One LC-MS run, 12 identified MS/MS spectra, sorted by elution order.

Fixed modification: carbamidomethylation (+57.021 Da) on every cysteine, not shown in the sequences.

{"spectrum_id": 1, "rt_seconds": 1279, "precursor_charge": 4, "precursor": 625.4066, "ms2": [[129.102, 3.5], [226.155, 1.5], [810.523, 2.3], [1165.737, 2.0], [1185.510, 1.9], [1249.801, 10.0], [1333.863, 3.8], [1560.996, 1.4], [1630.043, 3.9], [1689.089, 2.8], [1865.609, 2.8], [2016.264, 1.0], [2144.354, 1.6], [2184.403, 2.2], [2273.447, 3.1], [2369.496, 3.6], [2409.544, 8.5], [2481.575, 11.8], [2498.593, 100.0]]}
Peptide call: KPKKATKSPAKPKAVKPKAAKPKA (very likely)
Monoisotopic mass: 2497.5948 Da | Backbone bonds with an ion: 7 of 23 | Protein's organism: Homo sapiens
Explained peaks:
226.16 b2
810.52 y8
1165.74 b11
1249.80 precursor++
1333.86 y13
1561.00 b15
1630.04 y16
1689.09 b16
2184.40 b21
2273.45 y22
2409.54 b23
2498.59 precursor

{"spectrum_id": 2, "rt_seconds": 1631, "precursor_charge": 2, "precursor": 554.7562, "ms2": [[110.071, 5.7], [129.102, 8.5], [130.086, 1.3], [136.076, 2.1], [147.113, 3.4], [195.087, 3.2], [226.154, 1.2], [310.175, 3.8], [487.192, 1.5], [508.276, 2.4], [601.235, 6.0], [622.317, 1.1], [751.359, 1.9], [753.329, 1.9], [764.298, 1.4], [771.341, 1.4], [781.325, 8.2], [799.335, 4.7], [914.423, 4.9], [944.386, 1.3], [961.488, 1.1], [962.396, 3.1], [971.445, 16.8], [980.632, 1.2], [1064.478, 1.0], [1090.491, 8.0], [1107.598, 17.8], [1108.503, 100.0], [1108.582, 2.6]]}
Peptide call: HGYENPTYK (near certain)
Monoisotopic mass: 1107.4985 Da | Backbone bonds with an ion: 7 of 8 | Protein's organism: Homo sapiens
Explained peaks:
110.07 imm H
129.10 y1-H2O
130.09 y1-NH3
136.08 imm Y
147.11 y1
195.09 b2
310.18 y2
487.19 b4
508.28 y4
601.24 b5
622.32 y5
751.36 y6
771.34 a7
781.33 b7-H2O
799.34 b7
914.42 y7
944.39 b8-H2O
962.40 b8
971.45 y8
1108.50 precursor

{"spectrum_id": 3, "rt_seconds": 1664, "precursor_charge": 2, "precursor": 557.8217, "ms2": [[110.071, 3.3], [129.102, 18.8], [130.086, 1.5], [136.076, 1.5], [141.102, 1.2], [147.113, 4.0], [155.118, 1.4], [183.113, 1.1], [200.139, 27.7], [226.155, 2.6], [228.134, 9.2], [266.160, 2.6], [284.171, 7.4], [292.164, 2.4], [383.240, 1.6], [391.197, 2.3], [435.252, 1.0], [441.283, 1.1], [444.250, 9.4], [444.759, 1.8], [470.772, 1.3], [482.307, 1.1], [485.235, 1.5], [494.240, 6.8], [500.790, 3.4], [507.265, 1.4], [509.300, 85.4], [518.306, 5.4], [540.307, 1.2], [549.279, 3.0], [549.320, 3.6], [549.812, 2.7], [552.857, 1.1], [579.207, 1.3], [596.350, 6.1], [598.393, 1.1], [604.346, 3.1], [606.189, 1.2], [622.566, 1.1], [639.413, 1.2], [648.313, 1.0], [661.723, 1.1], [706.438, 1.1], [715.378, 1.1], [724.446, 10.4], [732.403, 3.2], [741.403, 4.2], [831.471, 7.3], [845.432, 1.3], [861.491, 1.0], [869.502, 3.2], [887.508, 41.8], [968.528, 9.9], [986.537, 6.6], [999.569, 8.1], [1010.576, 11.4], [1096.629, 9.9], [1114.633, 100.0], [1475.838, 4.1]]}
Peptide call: NIYKNVVHK (near certain)
Monoisotopic mass: 1113.6295 Da | Backbone bonds with an ion: 7 of 8 | Protein's organism: Homo sapiens
Explained peaks:
110.07 imm H
129.10 y1-H2O
130.09 y1-NH3
136.08 imm Y
147.11 y1
200.14 a2
228.13 b2
266.16 y2-H2O
284.17 y2
383.24 y3
391.20 b3
441.28 int(KNVV)
482.31 y4
596.35 y5
715.38 b6-NH3
724.45 y6
732.40 b6
831.47 b7
887.51 y7
968.53 b8
1114.63 precursor

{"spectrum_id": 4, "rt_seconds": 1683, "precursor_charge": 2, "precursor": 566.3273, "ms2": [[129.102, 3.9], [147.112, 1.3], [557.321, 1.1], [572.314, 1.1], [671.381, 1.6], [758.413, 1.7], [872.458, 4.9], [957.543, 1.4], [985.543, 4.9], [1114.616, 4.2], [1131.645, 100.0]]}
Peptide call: RVTSQVSNLK (very likely)
Monoisotopic mass: 1130.6408 Da | Backbone bonds with an ion: 5 of 9 | Protein's organism: Homo sapiens
Explained peaks:
129.10 y1-H2O
147.11 y1
557.32 precursor-H2O++
572.31 b5
671.38 b6
758.41 b7
872.46 b8
957.54 y9-H2O
985.54 b9
1131.65 precursor

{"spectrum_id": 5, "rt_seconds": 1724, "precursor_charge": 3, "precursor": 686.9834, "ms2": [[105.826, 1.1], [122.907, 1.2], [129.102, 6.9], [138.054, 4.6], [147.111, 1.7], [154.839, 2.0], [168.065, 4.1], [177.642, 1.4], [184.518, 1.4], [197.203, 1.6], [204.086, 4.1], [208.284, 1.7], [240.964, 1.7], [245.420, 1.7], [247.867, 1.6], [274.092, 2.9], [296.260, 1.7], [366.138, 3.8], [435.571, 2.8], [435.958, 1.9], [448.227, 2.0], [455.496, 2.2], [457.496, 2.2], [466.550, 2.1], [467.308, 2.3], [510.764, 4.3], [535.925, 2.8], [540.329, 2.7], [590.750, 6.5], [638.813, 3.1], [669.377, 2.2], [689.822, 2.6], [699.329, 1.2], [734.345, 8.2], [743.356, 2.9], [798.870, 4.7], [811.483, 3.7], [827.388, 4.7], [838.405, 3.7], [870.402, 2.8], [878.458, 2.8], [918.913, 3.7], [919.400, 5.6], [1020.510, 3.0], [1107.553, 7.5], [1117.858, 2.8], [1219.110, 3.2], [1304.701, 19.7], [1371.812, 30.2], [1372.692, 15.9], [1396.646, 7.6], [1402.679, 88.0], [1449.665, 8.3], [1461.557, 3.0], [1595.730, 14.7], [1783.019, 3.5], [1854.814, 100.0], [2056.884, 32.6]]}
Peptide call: RKGGSYTQAASSDSAQGSDVS (very likely)
Monoisotopic mass: 2057.9250 Da | Backbone bonds with an ion: 8 of 20 | Protein's organism: Homo sapiens
Explained peaks:
510.76 b10++
689.82 b14-H2O++
734.35 b15++
870.40 b18++
878.46 b8
918.91 b19-H2O++
919.40 b19-NH3++
1020.51 b10
1107.55 b11
1396.65 b14
1449.67 b15-H2O
1595.73 b16
1854.81 b19

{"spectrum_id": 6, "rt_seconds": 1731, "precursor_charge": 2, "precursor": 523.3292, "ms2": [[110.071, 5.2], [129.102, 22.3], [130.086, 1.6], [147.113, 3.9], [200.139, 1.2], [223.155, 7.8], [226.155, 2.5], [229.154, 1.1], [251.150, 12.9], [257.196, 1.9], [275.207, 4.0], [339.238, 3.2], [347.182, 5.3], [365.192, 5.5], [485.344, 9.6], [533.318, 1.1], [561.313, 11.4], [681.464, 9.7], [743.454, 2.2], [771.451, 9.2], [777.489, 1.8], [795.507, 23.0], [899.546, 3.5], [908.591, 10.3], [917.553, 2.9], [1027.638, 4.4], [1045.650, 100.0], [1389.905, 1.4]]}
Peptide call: HLNPVPIKK (near certain)
Monoisotopic mass: 1044.6444 Da | Backbone bonds with an ion: 6 of 8 | Protein's organism: Homo sapiens
Explained peaks:
110.07 imm H
129.10 y1-H2O
130.09 y1-NH3
147.11 y1
223.16 a2
251.15 b2
257.20 y2-H2O
275.21 y2
339.24 int(PIK)
347.18 b3-H2O
365.19 b3
485.34 y4
533.32 a5
561.31 b5
681.46 y6
743.45 a7
771.45 b7
795.51 y7
899.55 b8
908.59 y8
1045.65 precursor

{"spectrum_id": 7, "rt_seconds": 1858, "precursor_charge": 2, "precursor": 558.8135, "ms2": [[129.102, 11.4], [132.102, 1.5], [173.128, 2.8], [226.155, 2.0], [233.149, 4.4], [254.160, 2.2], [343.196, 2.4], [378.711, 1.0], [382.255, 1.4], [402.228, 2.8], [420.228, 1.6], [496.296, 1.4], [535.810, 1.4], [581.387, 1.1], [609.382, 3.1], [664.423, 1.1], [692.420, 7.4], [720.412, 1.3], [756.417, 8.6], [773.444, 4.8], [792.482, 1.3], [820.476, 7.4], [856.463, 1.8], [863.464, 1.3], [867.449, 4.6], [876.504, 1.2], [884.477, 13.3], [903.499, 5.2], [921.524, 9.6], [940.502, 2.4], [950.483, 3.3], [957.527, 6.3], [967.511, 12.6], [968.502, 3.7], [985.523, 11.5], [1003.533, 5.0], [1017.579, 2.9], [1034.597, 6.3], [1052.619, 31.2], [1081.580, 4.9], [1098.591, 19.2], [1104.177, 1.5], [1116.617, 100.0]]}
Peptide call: RPKNLM[Oxidation]QTL (near certain)
Monoisotopic mass: 1115.6121 Da | Backbone bonds with an ion: 7 of 8 | Protein's organism: Homo sapiens
Explained peaks:
132.10 y1
233.15 y2
254.16 b2
343.20 y3-H2O
378.71 b6++
382.26 b3
496.30 b4
581.39 a5
609.38 b5
692.42 b6-CH4SO
756.42 b6
820.48 b7-CH4SO
863.46 y7
867.45 b7-NH3
884.48 b7
921.52 b8-CH4SO
957.53 a8
967.51 b8-H2O
968.50 b8-NH3
985.52 b8
1116.62 precursor

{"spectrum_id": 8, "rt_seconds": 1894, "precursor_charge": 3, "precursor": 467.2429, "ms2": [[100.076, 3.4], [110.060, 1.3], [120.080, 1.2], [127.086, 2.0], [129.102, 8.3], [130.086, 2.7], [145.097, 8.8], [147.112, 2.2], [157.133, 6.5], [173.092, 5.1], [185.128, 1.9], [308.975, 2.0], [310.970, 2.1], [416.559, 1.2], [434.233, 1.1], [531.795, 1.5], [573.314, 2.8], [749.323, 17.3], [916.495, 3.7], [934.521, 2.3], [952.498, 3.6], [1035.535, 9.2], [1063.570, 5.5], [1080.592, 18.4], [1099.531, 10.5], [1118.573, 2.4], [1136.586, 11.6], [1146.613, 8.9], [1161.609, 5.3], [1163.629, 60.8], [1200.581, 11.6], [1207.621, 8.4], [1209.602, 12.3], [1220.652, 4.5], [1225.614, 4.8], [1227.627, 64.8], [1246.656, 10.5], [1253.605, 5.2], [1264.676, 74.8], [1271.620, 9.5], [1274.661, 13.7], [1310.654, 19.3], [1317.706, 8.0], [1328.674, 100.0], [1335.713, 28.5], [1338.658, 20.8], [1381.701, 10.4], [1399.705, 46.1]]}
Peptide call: ATM[Oxidation]FPRREFTK (very likely)
Monoisotopic mass: 1398.7078 Da | Backbone bonds with an ion: 4 of 10 | Protein's organism: Homo sapiens
Explained peaks:
120.08 imm F
129.10 y1-H2O
130.09 y1-NH3
145.10 a2
147.11 y1
173.09 b2
531.80 y8-H2O++
916.50 y7-NH3
1063.57 y8-NH3
1080.59 y8
1163.63 y9-CH4SO
1225.61 a10
1227.63 y9
1253.61 b10
1264.68 y10-CH4SO
1310.65 y10-H2O
1328.67 y10
1399.71 precursor

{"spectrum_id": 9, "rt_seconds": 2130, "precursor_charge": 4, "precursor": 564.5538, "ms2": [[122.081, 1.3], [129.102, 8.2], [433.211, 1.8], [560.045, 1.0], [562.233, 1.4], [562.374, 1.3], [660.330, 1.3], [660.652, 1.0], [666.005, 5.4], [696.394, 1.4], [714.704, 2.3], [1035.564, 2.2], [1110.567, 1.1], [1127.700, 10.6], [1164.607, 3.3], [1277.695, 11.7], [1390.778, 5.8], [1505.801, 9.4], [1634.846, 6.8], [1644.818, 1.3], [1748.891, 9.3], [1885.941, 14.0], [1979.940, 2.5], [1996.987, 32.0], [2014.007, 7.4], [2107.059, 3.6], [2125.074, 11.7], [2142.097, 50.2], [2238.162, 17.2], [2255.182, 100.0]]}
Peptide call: IKQHNEDILEYKRRNGLE (near certain)
Monoisotopic mass: 2254.1818 Da | Backbone bonds with an ion: 10 of 17 | Protein's organism: Homo sapiens
Explained peaks:
433.21 b7++
560.05 precursor-H2O++++
714.70 y17+++
1035.56 y8
1164.61 y9
1277.70 y10
1390.78 y11
1505.80 y12
1634.85 y13
1748.89 y14
1885.94 y15
1996.99 y16-NH3
2014.01 y16
2125.07 y17-NH3
2142.10 y17
2255.18 precursor

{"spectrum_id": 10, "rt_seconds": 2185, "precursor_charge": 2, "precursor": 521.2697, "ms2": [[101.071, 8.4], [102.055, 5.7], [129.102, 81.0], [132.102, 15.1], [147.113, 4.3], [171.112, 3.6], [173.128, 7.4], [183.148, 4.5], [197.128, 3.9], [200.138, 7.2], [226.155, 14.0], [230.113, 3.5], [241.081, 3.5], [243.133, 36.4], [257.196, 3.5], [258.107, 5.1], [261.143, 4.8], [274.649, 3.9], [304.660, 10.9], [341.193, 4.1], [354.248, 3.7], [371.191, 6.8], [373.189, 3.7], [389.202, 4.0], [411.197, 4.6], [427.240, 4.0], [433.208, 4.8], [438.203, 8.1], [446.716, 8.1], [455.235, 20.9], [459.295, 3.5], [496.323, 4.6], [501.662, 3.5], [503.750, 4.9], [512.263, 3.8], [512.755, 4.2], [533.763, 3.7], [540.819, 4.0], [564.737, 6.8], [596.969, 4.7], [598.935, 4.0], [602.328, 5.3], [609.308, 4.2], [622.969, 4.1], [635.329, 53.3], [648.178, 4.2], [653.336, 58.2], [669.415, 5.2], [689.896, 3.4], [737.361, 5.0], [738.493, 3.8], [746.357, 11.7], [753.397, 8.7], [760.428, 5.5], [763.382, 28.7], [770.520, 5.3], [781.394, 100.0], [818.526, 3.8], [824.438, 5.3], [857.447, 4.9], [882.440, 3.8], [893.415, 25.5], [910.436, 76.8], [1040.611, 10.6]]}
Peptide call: SPRNPTQEL (near certain)
Monoisotopic mass: 1040.5251 Da | Backbone bonds with an ion: 6 of 8 | Protein's organism: Homo sapiens
Explained peaks:
101.07 imm Q
102.06 imm E
132.10 y1
230.11 int(TQ)
243.13 y2-H2O
258.11 int(QE)
261.14 y2
341.19 b3
371.19 y3-H2O
389.20 y3
427.24 a4
446.72 b8-H2O++
455.24 b4
512.26 precursor-H2O++
512.76 precursor-NH3++
635.33 b6-H2O
653.34 b6
753.40 a7
763.38 b7-H2O
781.39 b7
857.45 y7
882.44 a8
893.42 b8-NH3
910.44 b8

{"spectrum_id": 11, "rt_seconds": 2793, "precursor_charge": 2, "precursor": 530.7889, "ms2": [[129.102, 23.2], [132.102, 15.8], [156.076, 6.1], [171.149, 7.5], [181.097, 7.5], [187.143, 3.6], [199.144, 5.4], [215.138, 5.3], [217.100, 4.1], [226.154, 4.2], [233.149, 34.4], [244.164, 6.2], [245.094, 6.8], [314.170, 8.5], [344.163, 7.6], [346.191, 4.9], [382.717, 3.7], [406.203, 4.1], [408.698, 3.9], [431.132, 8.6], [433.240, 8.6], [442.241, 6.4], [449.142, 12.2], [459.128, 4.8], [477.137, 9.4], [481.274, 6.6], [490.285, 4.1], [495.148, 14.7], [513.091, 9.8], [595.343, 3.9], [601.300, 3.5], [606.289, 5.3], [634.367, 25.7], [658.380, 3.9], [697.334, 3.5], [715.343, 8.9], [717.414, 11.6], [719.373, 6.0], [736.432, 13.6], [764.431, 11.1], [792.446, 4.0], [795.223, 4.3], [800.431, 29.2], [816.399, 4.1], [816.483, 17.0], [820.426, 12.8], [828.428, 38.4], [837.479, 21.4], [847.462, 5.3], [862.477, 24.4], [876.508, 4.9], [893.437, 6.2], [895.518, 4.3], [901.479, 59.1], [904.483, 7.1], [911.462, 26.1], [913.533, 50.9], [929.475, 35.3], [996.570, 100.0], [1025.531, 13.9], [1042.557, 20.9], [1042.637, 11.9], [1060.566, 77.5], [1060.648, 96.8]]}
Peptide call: M[Oxidation]PVEKNITL (near certain)
Monoisotopic mass: 1059.5634 Da | Backbone bonds with an ion: 7 of 8 | Protein's organism: Homo sapiens
Explained peaks:
132.10 y1
181.10 b2-CH4SO
215.14 y2-H2O
217.10 a2
233.15 y2
245.09 b2
344.16 b3
406.20 b7-NH3++
601.30 b5
697.33 b6-H2O
715.34 b6
717.41 y6
764.43 b7-CH4SO
800.43 a7
816.48 y7
828.43 b7
895.52 y8-H2O
901.48 a8
911.46 b8-H2O
913.53 y8
929.48 b8
1060.57 precursor

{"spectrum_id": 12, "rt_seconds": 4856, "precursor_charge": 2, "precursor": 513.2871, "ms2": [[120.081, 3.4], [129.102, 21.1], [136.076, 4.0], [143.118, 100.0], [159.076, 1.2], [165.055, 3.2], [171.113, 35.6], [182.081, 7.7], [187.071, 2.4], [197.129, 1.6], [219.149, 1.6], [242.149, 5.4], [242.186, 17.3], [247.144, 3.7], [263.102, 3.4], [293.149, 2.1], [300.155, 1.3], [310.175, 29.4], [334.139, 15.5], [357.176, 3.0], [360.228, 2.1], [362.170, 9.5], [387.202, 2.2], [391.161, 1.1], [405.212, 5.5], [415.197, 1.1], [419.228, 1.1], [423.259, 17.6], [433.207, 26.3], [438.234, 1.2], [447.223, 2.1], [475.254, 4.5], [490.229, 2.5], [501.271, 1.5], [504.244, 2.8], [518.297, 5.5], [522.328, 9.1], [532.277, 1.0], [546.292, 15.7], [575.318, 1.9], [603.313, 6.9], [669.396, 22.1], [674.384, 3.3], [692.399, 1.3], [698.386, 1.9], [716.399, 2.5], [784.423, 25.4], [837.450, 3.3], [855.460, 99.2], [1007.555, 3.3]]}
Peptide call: GIADFVLKY (near certain)
Monoisotopic mass: 1024.5593 Da | Backbone bonds with an ion: 7 of 8 | Protein's organism: Homo sapiens
Explained peaks:
120.08 imm F
136.08 imm Y
143.12 a2
159.08 int(AD-CO)
171.11 b2
182.08 y1
187.07 int(AD)
219.15 int(FV-CO)
242.15 b3
242.19 int(LK)
247.14 int(FV)
263.10 int(DF)
293.15 y2-NH3
300.16 int(IAD)
310.18 y2
334.14 int(ADF)
357.18 b4
360.23 int(FVL)
362.17 int(DFV)
419.23 y7-H2O++
423.26 y3
433.21 int(ADFV)
447.22 int(IADF)
475.25 int(DFVL)
504.24 b5
522.33 y4
575.32 a6
603.31 b6
669.40 y5
698.39 b7-H2O
716.40 b7
784.42 y6
837.45 y7-H2O
855.46 y7

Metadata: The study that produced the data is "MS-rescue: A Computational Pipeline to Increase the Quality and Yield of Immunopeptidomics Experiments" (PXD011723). The sample was obtained from Homo sapiens. The peptides were measured without protease digestion. The peptides were measured on Orbitrap Fusion Lumos.